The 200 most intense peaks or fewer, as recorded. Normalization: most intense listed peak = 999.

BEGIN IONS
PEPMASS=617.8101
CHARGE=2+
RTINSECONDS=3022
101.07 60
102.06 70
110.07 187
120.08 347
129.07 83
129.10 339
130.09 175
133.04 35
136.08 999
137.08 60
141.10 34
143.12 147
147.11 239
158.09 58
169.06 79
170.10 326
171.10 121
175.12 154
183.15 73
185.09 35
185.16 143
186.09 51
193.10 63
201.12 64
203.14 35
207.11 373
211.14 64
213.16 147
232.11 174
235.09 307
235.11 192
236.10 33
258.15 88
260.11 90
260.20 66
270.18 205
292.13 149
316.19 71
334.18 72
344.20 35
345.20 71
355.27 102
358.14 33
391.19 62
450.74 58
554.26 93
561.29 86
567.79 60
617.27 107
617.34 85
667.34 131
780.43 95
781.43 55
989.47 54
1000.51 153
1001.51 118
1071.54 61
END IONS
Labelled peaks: [(136.08, "imm(Y)"), (207.11, "a2"), (235.11, "b2"), (175.12, "y1"), (1000.51, "y8"), (292.13, "b3"), (667.34, "y5"), (1001.51, "y8 M+1"), (780.43, "y6"), (554.26, "y4"), (334.18, "y5(2+)"), (102.06, "imm(E)"), (391.19, "y3"), (1071.54, "y9"), (137.08, "imm(Y) M+1"), (158.09, "y1-NH3"), (781.43, "y6 M+1")]
Rank 1: YAGYLLYSER 99%
Mods: none
Error: +2.2 ppm
Share of listed intensity explained: 39%
Bond coverage: 8 of 9
Protein: Prolow-density lipoprotein receptor-related protein 1 (LRP1, F6PMY4)
Organism: Equus caballus
Observed mass: 1233.606 Da

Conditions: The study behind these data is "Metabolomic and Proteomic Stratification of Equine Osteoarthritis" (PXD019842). Organism of origin: Equus caballus. Sample conditions: material: synovial fluid; extract: ProteoMiner depleted. Proteins were cut into peptides with trypsin. Instrument: Q Exactive.